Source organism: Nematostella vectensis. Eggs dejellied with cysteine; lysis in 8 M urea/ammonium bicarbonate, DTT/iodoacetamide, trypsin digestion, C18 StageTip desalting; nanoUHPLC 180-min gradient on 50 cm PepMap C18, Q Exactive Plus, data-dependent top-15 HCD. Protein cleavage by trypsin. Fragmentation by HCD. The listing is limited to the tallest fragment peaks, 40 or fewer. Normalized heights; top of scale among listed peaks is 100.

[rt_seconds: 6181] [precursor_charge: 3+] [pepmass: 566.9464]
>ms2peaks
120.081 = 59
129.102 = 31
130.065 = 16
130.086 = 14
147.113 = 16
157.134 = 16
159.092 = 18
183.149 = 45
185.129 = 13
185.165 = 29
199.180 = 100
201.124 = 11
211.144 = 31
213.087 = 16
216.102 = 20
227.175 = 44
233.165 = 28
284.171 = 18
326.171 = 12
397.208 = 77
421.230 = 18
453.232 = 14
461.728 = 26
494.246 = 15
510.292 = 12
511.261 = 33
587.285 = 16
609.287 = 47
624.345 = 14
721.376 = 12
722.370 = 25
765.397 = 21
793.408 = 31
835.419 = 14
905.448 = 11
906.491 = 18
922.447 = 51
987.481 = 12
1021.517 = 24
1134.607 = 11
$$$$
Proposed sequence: WEPLWGPYHMLNR
P(correct): 60%
Alternatives: none of these (confidence 40%)
Measured neutral mass: 1697.817 Da
Identified fragments: {"159.092": "W immonium", "494.246": "y8++", "587.285": "y9++", "987.481": "y8"}